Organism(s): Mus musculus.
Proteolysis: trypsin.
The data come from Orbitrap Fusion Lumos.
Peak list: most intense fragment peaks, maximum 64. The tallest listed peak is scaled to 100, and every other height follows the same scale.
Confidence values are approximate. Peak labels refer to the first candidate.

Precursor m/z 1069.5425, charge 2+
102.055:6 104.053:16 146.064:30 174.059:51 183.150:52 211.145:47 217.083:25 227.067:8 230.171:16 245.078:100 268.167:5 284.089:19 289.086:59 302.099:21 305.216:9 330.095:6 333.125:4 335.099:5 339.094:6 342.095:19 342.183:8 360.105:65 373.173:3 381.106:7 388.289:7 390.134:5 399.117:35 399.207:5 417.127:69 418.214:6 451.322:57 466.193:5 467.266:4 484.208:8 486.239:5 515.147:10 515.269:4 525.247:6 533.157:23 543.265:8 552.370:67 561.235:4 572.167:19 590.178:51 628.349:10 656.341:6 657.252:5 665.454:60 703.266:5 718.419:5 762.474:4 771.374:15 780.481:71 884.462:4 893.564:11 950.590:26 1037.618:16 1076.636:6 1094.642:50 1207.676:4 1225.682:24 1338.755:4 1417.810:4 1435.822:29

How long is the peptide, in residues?
It has 17 residues.

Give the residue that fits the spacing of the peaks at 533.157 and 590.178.
Peak-to-peak difference 57.021; matches glycine (G), residue mass 57.021.

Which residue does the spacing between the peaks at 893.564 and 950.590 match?
Observed 57.026, residue mass 57.021, matched to glycine (G).

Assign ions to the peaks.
{"451.322": "y1 +K[TMTpro]", "552.370": "y2 +T", "665.454": "y3 +L", "780.481": "y4 +D", "893.564": "y5 +I", "950.590": "y6 +G", "1037.618": "y7 +S", "1094.642": "y8 +G", "1225.682": "y9 +M", "1435.822": "y11 +PL", "718.419": "y11^2", "174.059": "b1 +[Acetyl]-M", "289.086": "b2 +D", "533.157": "b4 +ED", "590.178": "b5 +G", "703.266": "b6 +L", "762.474": "y4-H2O", "1076.636": "y8-H2O", "1207.676": "y9-H2O", "1417.810": "y11-H2O", "515.147": "b4-H2O", "572.167": "b5-H2O", "146.064": "a1", "390.134": "a3", "183.150": "int LP-CO", "211.145": "int LP", "217.083": "int DE-CO", "227.067": "int DE-H2O", "245.078": "int DE", "268.167": "int GLP", "284.089": "int EDG-H2O", "302.099": "int EDG", "333.125": "int MGSG", "342.095": "int DED-H2O", "342.183": "int PLM", "360.105": "int DED", "373.173": "int SGID", "399.207": "int PLMG", "417.127": "int DEDG", "486.239": "int PLMGS", "543.265": "int PLMGSG", "102.055": "Imm-E", "104.053": "Imm-M", "305.216": "tag ion"}

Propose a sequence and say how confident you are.
[Acetyl]-MDEDGLPLMGSGIDLTK[TMTpro] (99%)

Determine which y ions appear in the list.
y1, y2, y3, y4, y5, y6, y7, y8, y9 and y11.

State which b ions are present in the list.
b1, b2, b4, b5 and b6.